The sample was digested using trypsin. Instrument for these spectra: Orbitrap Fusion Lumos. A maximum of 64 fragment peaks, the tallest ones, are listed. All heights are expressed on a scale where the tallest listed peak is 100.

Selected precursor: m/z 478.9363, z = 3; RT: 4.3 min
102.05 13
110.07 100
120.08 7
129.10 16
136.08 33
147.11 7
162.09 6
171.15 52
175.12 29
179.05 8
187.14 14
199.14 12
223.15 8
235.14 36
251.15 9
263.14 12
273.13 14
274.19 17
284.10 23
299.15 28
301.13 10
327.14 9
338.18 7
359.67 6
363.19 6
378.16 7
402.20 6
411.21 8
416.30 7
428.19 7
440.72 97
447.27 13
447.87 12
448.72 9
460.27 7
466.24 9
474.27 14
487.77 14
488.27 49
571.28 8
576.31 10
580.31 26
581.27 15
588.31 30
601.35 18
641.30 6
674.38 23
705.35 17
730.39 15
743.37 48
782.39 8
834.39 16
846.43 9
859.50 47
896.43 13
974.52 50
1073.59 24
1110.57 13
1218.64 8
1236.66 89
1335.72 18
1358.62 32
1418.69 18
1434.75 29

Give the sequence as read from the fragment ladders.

The neutral mass of the precursor (m/z 478.9363, 3+) is 1433.787 Da.

The y series goes from the C-terminus, and its starting value is water plus a proton (19.018):
y1 147.11: +128.09 = K
y3 416.30: +269.19 = a gap that could be L/I + R
y5 674.38: +258.08 = possibly E + E
y7 859.50: +185.12 = a gap that could be G + K
y8 974.52: +115.02 = D
y9 1073.59: +99.07 = V
y10 1236.66: +163.07 = Y
y11 1335.72: +99.06 = V
Gap from the last y ion to MH+: 99.07 = V

Start at 1.007 (a proton) and follow the b series from the N-terminus:
b2 199.14: +198.13 = possibly V + V
b ion 576.31: +377.17 = an unassigned stretch

The steps fix VVYVD[185.12 Da][258.08 Da][269.19 Da]K, where a mass stands for residues that they leave open.

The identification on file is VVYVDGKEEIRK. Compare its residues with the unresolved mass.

The gap of 185.12 is GK, calculated 185.116.
The gap of 258.08 is EE, calculated 258.085.
The gap of 269.19 is IR, calculated 269.185.
The whole peptide comes to 1433.788 Da, against 1433.787 measured.

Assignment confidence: 0.99
Identified fragments: 1236.66 [y10+]; 171.15 [a2+]; 974.52 [y8+]; 859.50 [y7+]; 136.08 [imm(Y)]; 1073.59 [y9+]; 674.38 [y5+]; 1335.72 [y11+]; 129.10 [y1-H2O+]; 487.77 [y8++]; 102.05 [imm(E)]; 199.14 [b2+]; 576.31 [b5+]; 1218.64 [y10-H2O+]; 416.30 [y3+]; 147.11 [y1+]; 378.16 [int. YVD]